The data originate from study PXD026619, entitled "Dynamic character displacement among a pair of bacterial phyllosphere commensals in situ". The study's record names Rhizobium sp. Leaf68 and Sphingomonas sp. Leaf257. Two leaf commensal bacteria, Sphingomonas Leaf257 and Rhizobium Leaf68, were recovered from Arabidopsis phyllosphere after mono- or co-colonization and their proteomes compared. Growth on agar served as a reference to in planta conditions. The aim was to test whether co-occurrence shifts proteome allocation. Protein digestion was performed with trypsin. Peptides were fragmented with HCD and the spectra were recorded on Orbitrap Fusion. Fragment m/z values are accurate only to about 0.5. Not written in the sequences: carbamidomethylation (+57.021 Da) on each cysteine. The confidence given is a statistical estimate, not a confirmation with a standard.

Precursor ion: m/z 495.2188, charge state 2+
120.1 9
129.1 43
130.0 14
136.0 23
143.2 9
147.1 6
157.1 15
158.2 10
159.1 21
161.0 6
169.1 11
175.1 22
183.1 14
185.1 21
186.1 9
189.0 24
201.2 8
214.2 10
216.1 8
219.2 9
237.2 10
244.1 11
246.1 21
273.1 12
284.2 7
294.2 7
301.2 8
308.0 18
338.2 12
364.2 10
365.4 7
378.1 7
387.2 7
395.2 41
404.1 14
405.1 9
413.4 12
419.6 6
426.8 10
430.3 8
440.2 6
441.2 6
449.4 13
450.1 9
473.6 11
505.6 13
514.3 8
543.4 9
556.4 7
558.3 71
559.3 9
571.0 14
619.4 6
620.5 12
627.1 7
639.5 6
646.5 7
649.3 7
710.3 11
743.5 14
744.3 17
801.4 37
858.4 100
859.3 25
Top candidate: MGGWYGYR (99%)
Modified residues: none; Monoisotopic mass: 988.4225 Da; Precursor mass error: +0.5 ppm; Bonds covered: 7 of 7; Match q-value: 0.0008; Neutral mass: 988.423 Da
Fragment assignments: 858.4 (y_7), 558.3 (y_4), 395.2 (y_3), 801.4 (y_6), 859.3 (y_7 isotope), 189.0 (b_2), 136.0 (imm(Y)), 175.1 (y_1), 159.1 (imm(W)), 246.1 (b_3), 744.3 (y_5), 157.1 (y_1-H2O), 404.1 (a_4), 338.2 (y_2), 559.3 (y_4 isotope), 378.1 (y_3-NH3), 161.0 (a_2)